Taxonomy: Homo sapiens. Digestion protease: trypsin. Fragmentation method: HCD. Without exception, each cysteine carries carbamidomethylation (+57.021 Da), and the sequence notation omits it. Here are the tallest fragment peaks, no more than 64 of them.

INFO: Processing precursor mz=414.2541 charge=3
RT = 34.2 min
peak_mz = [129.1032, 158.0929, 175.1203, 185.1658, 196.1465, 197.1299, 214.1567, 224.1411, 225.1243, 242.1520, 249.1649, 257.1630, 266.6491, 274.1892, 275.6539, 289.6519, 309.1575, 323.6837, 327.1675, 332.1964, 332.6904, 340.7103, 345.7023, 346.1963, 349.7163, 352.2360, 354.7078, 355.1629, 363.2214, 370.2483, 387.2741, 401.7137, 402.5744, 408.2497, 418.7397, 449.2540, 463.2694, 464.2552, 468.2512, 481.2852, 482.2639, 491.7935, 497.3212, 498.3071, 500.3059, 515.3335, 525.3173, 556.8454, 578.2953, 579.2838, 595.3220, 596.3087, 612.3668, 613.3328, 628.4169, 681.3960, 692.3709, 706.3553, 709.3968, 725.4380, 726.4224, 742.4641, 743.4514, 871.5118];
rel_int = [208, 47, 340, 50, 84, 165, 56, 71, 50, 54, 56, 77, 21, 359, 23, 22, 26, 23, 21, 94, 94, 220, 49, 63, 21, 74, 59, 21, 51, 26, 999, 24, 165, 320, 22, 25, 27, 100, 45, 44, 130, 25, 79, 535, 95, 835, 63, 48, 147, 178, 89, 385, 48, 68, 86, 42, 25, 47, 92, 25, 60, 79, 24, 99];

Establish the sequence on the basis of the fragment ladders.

The precursor ion (m/z 414.2541, charge 3+) has a neutral mass of 1239.740 Da.

Here is the y series, read from the C-terminus and starting from water plus a proton (19.018):
y1 175.1203: +156.1025 = R
y2 274.1892: +99.0689 = V
y3 387.2741: +113.0849 = L/I
y4 515.3335: +128.0594 = Q
y5 628.4169: +113.0834 = L/I
y6 742.4641: +114.0472 = N
y7 871.5118: +129.0477 = E
MH+ - last y ion: 369.24 = an unassigned stretch

Starting from a proton (1.007), the b series reads from the N-terminus:
b2 242.1520: +241.1447 = a gap consistent with L/I + Q
b3 370.2483: +128.0963 = K
b5 613.3328: +243.0845 = a gap consistent with D + Q, or E + N, or G + W
b6 726.4224: +113.0896 = L/I

These steps get as far as {241.1447}KENLQLVR, leaving the gaps open. L = Leu or Ile.

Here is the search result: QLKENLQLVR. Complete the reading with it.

Gap 241.1447 -> QL (241.143)
The whole peptide comes to 1239.730 Da, against 1239.740 measured.

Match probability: 99%
Fragment annotation: y1-NH3 at 158.0929; y1 at 175.1203; a2 at 214.1567; b2-H2O at 224.1411; b2-NH3 at 225.1243; b2 at 242.1520; y2-NH3 at 257.1630; y2 at 274.1892; b3-H2O at 352.2360; b6-H2O++ at 354.7078; y6-NH3++ at 363.2214; b3 at 370.2483; y3 at 387.2741; parent-H2O+++ at 408.2497; b7-H2O++ at 418.7397; b4-H2O at 481.2852; b4-NH3 at 482.2639; y8-NH3++ at 491.7935; y4-H2O at 497.3212; y4-NH3 at 498.3071; y8++ at 500.3059; y4 at 515.3335; y9++ at 556.8454; b5-H2O at 595.3220; b5-NH3 at 596.3087; b5 at 613.3328; y5 at 628.4169; b6-NH3 at 709.3968; y6-NH3 at 725.4380; b6 at 726.4224; y6 at 742.4641; y7 at 871.5118